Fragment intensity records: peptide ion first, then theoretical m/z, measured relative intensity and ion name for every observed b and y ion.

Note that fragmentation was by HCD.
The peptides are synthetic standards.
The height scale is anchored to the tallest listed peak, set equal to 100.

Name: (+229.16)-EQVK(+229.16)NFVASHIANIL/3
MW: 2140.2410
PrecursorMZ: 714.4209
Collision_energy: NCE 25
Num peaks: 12
245.186 15 y2
359.229 8 y3
430.266 8 y4
543.350 8 y5
602.858 15 b6²⁺
652.392 23 b7²⁺
687.911 31 b8²⁺
731.427 54 b9²⁺
799.956 100 b10²⁺
856.498 62 b11²⁺
892.017 38 b12²⁺
949.038 15 b13²⁺

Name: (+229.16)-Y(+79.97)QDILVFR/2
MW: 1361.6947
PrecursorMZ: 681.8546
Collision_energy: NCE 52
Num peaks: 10
175.119 66 y1
322.187 19 y2
421.256 7 y3
473.200 26 b1
534.340 5 y4
601.258 13 b2
647.424 13 y5
716.285 100 b3
829.369 11 b4
942.453 2 b5

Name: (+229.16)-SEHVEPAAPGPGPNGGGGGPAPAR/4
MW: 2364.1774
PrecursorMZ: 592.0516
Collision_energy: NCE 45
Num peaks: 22
172.108 12 y3²⁺
175.119 88 y1
292.156 84 b3²⁺
341.690 30 b4²⁺
343.209 35 y3
406.211 100 b5²⁺
446.245 55 b2
454.737 50 b6²⁺
490.256 35 b7²⁺
511.299 42 y5
525.775 23 b8²⁺
568.320 16 y6
583.304 61 b3
625.342 15 y7
682.363 71 y8
739.385 21 y9
796.406 31 y10
811.415 73 b5
910.449 22 y11
979.505 15 b7
1050.542 20 b8
1064.523 20 y13